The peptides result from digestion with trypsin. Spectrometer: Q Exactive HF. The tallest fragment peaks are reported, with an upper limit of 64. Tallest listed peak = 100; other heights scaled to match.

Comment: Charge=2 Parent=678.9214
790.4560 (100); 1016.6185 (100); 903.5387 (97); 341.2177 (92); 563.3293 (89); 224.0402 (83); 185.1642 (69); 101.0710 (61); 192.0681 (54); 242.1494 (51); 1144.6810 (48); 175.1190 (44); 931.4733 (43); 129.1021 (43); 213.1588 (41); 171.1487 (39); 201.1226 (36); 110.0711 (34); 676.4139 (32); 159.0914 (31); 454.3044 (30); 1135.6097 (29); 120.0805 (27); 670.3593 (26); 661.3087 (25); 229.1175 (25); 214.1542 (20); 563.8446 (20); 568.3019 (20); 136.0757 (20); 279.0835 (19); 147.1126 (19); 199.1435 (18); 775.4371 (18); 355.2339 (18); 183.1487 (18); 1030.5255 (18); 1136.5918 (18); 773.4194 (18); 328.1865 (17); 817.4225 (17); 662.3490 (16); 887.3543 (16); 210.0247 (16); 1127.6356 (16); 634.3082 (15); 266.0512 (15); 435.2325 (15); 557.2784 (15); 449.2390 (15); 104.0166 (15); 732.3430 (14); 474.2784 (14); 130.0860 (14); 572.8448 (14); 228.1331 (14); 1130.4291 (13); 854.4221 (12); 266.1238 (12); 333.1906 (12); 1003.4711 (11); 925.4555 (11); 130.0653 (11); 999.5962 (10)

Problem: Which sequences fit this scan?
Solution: VLQLLNLPYRK, probability 0.99

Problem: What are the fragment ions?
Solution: 101.0710 is Q immonium; 129.1021 is y1-H2O; 130.0860 is y1-NH3; 136.0757 is Y immonium; 147.1126 is y1; 185.1642 is a2; 213.1588 is b2; 214.1542 is internal LQ-CO; 228.1331 is internal LN; 242.1494 is internal LQ; 341.2177 is b3; 355.2339 is internal LQL; 454.3044 is b4; 563.3293 is y4; 572.8448 is y9++; 676.4139 is y5; 790.4560 is y6; 903.5387 is y7; 999.5962 is y8-NH3; 1016.6185 is y8; 1144.6810 is y9
Another precursor seems to contribute: LDVVNFISHGTR [z=2] - 175.1190 is y1; 229.1175 is b2; 328.1865 is b3; 333.1906 is y3; 557.2784 is y5; 670.3593 is y6; 931.4733 is y8